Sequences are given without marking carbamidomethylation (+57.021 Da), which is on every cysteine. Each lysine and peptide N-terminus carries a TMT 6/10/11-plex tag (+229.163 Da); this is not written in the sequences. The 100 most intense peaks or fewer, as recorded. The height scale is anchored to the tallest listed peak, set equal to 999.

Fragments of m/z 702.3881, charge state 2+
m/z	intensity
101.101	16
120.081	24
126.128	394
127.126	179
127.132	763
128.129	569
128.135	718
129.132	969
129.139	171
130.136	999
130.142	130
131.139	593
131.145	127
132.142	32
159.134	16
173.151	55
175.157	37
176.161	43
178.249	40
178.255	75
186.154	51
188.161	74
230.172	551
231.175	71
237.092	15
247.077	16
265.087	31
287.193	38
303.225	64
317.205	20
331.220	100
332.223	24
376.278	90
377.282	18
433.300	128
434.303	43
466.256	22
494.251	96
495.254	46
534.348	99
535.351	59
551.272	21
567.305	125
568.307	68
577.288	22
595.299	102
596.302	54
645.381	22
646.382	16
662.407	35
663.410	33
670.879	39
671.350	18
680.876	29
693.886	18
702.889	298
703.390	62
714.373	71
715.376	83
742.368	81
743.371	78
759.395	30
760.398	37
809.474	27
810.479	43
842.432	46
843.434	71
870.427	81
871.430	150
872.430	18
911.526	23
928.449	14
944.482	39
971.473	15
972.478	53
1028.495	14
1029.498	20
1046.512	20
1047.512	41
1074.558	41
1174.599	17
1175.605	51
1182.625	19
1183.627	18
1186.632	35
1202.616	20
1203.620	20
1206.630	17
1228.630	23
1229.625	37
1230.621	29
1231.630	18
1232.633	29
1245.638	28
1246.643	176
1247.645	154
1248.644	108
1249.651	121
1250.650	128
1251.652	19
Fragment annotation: 120.08 = imm. F, 126.13 = reporter ion, 127.13 = reporter ion, 127.13 = reporter ion, 128.13 = reporter ion, 128.14 = reporter ion, 129.13 = reporter ion, 129.14 = reporter ion, 130.14 = reporter ion, 130.14 = reporter ion, 131.14 = reporter ion, 131.15 = reporter ion, 132.14 = reporter ion+i, 230.17 = cleaved tag, 231.18 = cleaved tag+i, 303.23 = a1, 331.22 = b1, 332.22 = b1+i, 376.28 = y1, 377.28 = y1+i, 433.30 = y2, 434.30 = y2+i, 466.26 = a2, 494.25 = b2, 495.25 = b2+i, 534.35 = y3, 535.35 = y3+i, 567.31 = a3, 568.31 = a3+i, 577.29 = b3-H2O, 595.30 = b3, 596.30 = b3+i, 645.38 = y4-NH3, 646.38 = y4-NH3+i, 662.41 = y4, 714.37 = a4, 742.37 = b4, 743.37 = b4+i, 809.47 = y5, 842.43 = a5, 870.43 = b5, 971.47 = b6, 1028.50 = b7
Best hit: TM[+31.9898]TFQTGK
Estimated confidence: fairly confident
Calculated monoisotopic mass: 1402.7532 Da
Matched intensity: 74%
Protein: Polyribonucleotide nucleotidyltransferase (pnp, B8FR00)
Protein positions: 16-23
Taxon: Desulfitobacterium hafniense
Observed mass: 1402.762 Da

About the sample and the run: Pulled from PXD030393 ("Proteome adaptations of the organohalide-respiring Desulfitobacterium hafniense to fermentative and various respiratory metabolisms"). Sample origin: Desulfitobacterium hafniense DCB-2. The peptides come from proteins digested with trypsin. Instrument: Orbitrap Fusion Lumos (fragmentation by HCD).